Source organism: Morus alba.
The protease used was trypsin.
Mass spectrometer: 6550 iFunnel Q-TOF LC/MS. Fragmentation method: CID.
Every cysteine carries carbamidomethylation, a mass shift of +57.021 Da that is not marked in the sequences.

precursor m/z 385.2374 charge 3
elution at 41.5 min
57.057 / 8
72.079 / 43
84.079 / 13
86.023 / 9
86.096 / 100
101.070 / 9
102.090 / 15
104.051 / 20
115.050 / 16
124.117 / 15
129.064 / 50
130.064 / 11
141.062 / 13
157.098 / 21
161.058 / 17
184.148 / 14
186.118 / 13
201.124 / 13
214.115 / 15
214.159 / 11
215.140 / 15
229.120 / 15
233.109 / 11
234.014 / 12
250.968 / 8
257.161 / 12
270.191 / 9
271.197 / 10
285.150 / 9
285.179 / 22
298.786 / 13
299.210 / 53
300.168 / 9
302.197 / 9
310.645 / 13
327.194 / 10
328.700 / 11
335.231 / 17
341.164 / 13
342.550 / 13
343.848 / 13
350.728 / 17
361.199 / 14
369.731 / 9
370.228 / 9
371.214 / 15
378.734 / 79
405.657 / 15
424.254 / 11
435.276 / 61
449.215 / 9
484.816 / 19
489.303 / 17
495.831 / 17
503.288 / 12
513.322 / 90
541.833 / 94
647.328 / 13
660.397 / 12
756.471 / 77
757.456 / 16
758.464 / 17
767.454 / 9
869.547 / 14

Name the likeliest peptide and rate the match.
AGGVLPGIKVDK
Certainty: 0.99

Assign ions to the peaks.
489.303 → y4
378.734 → y7(2+)
869.547 → y8
435.276 → y8(2+)
484.816 → y9(2+)
513.322 → y10(2+)
342.550 → y10(3+)
541.833 → y11(2+)
129.064 → b2
369.731 → y7-H2O(2+)
101.070 → a2
115.050 → internal GG
157.098 → internal GV
299.210 → internal GIK
72.079 → V immonium
86.096 → L/I immonium